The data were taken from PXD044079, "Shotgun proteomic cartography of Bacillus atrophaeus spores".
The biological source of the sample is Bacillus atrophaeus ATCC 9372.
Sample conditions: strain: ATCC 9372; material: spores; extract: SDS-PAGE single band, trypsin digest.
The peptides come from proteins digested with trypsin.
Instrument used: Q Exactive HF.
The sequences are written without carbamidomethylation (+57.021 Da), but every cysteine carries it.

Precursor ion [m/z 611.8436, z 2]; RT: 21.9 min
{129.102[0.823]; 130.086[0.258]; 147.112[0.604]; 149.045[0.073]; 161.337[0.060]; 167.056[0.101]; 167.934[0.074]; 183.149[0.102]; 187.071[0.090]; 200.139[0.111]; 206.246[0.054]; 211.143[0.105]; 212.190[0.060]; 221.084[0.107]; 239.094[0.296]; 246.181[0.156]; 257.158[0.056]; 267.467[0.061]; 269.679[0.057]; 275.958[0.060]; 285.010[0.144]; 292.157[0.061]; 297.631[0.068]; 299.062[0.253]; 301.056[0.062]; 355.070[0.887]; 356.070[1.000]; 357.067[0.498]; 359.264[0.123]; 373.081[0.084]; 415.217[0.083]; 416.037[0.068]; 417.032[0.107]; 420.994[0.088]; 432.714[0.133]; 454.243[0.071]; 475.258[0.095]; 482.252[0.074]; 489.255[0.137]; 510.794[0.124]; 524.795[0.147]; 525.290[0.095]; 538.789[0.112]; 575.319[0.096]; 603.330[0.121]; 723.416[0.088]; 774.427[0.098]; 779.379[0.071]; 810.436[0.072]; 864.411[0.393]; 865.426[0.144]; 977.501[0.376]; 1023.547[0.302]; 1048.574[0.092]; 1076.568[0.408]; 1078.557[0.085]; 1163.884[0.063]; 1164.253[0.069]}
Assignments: y1-H2O at 129.10; y1 at 147.11; b9 at 1076.57; b7 at 864.41; b8 at 977.50; y8 at 1023.55; y1-NH3 at 130.09; y2 at 246.18; b8++ at 489.26; b7++ at 432.71; y3 at 359.26; y5 at 603.33; b9++ at 538.79; b2 at 200.14; a9 at 1048.57
Top candidate: AKYTREDIVK - 99%
Theoretical neutral mass: 1221.6717 Da
Share of listed intensity explained: 40%
Residues the ladder does not order: A1-K2, Y3-R5, E6-D7